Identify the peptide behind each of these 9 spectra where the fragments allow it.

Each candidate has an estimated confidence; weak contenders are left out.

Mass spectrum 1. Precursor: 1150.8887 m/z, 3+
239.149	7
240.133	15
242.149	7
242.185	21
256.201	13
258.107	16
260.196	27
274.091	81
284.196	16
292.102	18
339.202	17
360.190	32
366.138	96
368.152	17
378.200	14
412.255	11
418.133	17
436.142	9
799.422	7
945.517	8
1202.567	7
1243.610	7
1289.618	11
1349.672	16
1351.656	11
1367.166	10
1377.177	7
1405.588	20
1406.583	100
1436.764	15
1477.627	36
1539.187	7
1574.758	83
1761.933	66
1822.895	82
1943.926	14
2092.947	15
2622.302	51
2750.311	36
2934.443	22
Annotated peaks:
  260.196 y2 +LK
  1243.610 y21²⁺
  258.107 b2 +EQ
  1202.567 b20²⁺
  242.185 y2-H2O
  368.152 b3-H2O
First choice: EQQEAIEHIDEVQNEIDRLNEQ[+0.9840]ASEEILK 0.25 or EQQEAIEHIDEVQNEIDRLNEQASEEILK with an M+1 precursor 0.10 or EQQEAIEHIDEVQN[+0.9840]EIDRLNEQASEEILK 0.05 or EQQEAIEHIDEVQ[+0.9840]NEIDRLNEQASEEILK 0.05 or something else 0.55

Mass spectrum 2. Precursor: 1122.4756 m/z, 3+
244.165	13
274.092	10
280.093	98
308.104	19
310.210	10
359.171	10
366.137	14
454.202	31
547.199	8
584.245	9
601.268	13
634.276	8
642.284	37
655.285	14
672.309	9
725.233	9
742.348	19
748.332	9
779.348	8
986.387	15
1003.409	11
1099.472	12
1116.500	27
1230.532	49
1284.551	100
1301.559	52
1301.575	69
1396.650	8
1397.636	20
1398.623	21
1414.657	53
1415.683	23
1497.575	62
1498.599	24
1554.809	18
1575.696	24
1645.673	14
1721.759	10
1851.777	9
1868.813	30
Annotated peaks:
  280.093 y2 +TC[+57.0215]
  725.233 y7
  1497.575 y15
  672.309 b6
  1003.409 b9 +ESD
  1116.500 b10 +I
  1230.532 b11 +N
  1301.575 b12 +A
  1414.657 b13 +I
  1721.759 b15 +C[+57.0215]F
  1868.813 b16 +F
  359.171 b3-H2O
  655.285 b6-NH3
  986.387 b9-NH3
  1099.472 b10-NH3
  1284.551 b12-NH3
  642.284 b12-H2O²⁺
  1396.650 b13-H2O
  1397.636 b13-NH3
  779.348 b14-NH3²⁺
  1851.777 b16-NH3
  308.104 int(C[+57.0215]F)
  454.202 int(PNGNA)
  601.268 int(PNGNAF)
First choice: QTFTGHESDINAIC[+57.0215]FFPNGNAFATGSDDATC[+57.0215] 0.90
Formula: C143H205N39O52S2 | Monoisotopic mass: 3364.4037 Da | Share of listed intensity explained: 73% | Bond coverage: 10 of 30 | Termini: one end was not made by the enzyme

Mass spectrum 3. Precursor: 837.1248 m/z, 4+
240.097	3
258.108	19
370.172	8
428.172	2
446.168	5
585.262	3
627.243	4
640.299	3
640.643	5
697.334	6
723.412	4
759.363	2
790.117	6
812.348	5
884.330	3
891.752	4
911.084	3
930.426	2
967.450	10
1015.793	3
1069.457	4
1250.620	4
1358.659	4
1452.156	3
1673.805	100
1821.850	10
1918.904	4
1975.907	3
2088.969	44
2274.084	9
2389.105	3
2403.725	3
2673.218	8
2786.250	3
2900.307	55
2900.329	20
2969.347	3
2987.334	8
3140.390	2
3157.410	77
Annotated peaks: none made
First choice: not identified

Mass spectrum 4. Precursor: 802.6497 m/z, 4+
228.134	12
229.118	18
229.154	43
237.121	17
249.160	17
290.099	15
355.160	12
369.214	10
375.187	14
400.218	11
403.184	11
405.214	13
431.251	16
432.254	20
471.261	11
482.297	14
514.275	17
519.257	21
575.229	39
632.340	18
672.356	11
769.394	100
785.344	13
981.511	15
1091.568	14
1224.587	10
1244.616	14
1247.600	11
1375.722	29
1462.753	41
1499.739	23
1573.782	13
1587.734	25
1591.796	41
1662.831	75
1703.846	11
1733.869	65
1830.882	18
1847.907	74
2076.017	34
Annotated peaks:
  514.275 y5
  769.394 y8 +PSA
  1091.568 y10 +H[+57.0215]K
  1375.722 y13 +GVQ
  1462.753 y14 +S
  1591.796 y15 +E
  1662.831 y16 +A
  1733.869 y17 +A
  1847.907 y18 +N
  2076.017 y20 +DL
  1224.587 y24²⁺
  405.214 b3 +IYQ
  519.257 b4 +N
  632.340 b5 +I
  1247.600 b11
  1573.782 y15-H2O
  1830.882 y18-NH3
  249.160 a2
  228.134 int(NI)
  229.118 int(LD)
First choice: IYQNIQDGSLDLNAAESGVQH[+57.0215]KPSAPQGGR 0.45 or IYQNIQDGSLDLNAAESGVQHK[+57.0215]PSAPQGGR 0.30 or something else 0.25

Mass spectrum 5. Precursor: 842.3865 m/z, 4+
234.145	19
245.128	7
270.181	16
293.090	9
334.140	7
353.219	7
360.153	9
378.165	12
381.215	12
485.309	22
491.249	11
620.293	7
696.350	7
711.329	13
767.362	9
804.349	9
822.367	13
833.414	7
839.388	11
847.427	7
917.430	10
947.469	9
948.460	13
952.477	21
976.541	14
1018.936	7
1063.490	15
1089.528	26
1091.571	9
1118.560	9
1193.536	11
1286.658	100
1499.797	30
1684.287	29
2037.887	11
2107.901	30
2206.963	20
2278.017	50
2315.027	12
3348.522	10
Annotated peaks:
  234.145 y2 +SK
  711.329 y6
  839.388 y7 +Q
  952.477 y8 +I
  1089.528 y9 +H
  2107.901 b19
  2206.963 b20 +V
  2278.017 b21 +A
  822.367 y7-NH3
  381.215 b4-H2O
  270.181 a3
  360.153 int(FTE-H2O)
  378.165 int(FTE)
First choice: SPLTIC[+57.0215]FPEYTGPSAFTEAVAHIQGQYESK with a calcium ion in place of two protons (+37.947 Da) (unlocalised) 0.40 or something else 0.60

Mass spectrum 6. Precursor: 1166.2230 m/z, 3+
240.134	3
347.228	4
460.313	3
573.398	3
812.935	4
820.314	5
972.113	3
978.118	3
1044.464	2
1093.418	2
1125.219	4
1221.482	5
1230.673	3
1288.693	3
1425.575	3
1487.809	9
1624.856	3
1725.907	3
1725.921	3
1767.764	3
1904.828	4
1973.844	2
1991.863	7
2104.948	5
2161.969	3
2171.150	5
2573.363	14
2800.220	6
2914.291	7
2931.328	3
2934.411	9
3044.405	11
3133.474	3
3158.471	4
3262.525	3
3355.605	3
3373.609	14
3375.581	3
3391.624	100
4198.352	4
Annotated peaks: none made
First choice: none found

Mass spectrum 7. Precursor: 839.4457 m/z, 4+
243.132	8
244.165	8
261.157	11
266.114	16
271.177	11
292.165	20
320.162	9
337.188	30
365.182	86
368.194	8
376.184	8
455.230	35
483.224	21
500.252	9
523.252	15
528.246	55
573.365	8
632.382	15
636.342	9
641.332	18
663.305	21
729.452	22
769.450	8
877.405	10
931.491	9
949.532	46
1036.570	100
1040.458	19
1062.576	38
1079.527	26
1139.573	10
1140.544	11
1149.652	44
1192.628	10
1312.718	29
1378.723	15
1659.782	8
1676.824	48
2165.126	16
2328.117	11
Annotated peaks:
  261.157 y2 +NK
  376.184 y3 +D
  523.252 y4 +F
  636.342 y5 +I
  2165.126 b18
  931.491 y8-H2O
First choice: [+57.0215]-SIVDYKPSLDLLEQQHQLIQEALIFDNK 0.25 or SIVDYKPSLDLLEQQH[+57.0215]QLIQEALIFDNK 0.10 or something else 0.65

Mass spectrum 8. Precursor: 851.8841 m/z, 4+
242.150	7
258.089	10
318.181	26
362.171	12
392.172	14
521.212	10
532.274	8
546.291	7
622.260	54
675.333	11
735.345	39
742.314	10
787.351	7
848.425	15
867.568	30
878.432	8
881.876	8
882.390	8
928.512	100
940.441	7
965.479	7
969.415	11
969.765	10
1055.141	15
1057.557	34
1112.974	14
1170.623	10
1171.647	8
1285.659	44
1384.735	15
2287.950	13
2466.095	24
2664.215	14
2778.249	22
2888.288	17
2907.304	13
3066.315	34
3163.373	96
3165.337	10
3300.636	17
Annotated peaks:
  392.172 y3 +GC[+57.0215]R
  521.212 y4 +E
  622.260 y5 +T
  735.345 y6 +I
  848.425 y7 +L
  2778.249 y24
  3066.315 y26 +C[+57.0215]Q
  3163.373 y27 +P
  242.150 b3 +AGL
  742.314 b7
  2888.288 y25-H2O
  258.089 int(PC[+57.0215])
  532.274 int(PTGIY)
First choice: AGLPC[+57.0215]QDLEFVQFHPTGIYGAGC[+57.0215]LITEGC[+57.0215]R with a calcium ion in place of two protons (+37.947 Da) (unlocalised) 0.40 or something else 0.60

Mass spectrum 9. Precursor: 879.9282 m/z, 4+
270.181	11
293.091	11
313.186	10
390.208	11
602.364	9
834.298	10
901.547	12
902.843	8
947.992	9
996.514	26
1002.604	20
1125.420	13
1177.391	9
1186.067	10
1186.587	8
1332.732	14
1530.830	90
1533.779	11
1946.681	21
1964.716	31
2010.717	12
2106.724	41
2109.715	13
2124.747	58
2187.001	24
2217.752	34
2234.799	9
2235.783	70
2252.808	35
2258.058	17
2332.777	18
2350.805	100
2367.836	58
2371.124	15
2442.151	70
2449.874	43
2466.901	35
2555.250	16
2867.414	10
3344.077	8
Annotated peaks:
  2187.001 b21
  2371.124 b23 +LA
  1186.067 b23²⁺
  2442.151 b24 +A
  2555.250 b25 +L
  313.186 y3-H2O
First choice: LADDVDLEQVANETHGHVGADLAALC[+57.0215]SEAALQAI 0.45 or something else 0.55

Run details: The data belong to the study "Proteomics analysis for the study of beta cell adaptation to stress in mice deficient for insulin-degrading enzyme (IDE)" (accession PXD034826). Species sampled: Mus musculus. Proteolysis was carried out with trypsin. Tandem mass spectra were obtained on timsTOF. Note that fragments of known charge are reported as if singly charged.